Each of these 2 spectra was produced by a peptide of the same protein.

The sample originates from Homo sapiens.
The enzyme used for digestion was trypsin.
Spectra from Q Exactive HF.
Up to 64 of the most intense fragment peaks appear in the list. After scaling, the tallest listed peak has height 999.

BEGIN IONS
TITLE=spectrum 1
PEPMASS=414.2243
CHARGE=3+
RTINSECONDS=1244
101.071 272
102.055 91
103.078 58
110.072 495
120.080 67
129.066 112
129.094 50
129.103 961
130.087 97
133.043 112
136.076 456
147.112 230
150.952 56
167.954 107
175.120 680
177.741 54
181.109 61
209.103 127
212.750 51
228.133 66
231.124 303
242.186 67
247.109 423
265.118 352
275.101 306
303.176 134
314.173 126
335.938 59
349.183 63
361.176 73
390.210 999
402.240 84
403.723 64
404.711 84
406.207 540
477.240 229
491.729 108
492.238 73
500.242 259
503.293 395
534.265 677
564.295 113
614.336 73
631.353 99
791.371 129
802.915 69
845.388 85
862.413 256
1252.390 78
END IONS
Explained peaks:
175.120,y1 +R
303.176,y2 +Q
390.210,y3 +S
503.293,y4 +L
631.353,y5 +Q
791.371,y6 +C(cam)
862.413,y7 +A
500.242,y8++ +H
564.295,y9++ +K
242.186,b2 +IK
614.336,y5-NH3
845.388,y7-NH3
491.729,y8-NH3++
361.176,b6-NH3++
101.071,immonium Q
110.072,immonium H
133.043,immonium C(cam)
Candidate: IKHAC(cam)QLSQR
Reliability: 99%
Apparently also in the isolation window: EYGAGSSR (2+, m/z 413.69): y3 349.183, y4 406.207, y5 477.240, y6 534.265

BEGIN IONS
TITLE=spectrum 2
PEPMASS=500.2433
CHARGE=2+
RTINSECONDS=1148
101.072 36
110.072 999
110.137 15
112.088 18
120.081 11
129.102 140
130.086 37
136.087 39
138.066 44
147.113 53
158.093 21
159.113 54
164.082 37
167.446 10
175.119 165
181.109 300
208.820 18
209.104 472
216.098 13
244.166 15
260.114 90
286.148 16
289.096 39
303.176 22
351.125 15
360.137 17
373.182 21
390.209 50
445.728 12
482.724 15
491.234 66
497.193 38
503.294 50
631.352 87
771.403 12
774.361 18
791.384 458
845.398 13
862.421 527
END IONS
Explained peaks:
175.119,y1 +R
303.176,y2 +Q
390.209,y3 +S
503.294,y4 +L
631.352,y5 +Q
791.384,y6 +C(cam)
862.421,y7 +A
209.104,b2 +HA
497.193,b4 +C(cam)Q
158.093,y1-NH3
286.148,y2-NH3
373.182,y3-NH3
774.361,y6-NH3
845.398,y7-NH3
351.125,b3-H2O
181.109,a2
491.234,p-H2O++
216.098,internal SQ
289.096,internal C(cam)Q
101.072,immonium Q
110.072,immonium H
112.088,immonium R-NH3
Candidate: HAC(cam)QLSQR
Reliability: 99%

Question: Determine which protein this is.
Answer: Pyridoxal-dependent decarboxylase domain-containing protein 1 (PDXDC1, Q6P996).

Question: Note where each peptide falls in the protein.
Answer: IKHACQLSQR (357-366), HACQLSQR (359-366).

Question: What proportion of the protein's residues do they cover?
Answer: A total of 10 of 788 residues (1%).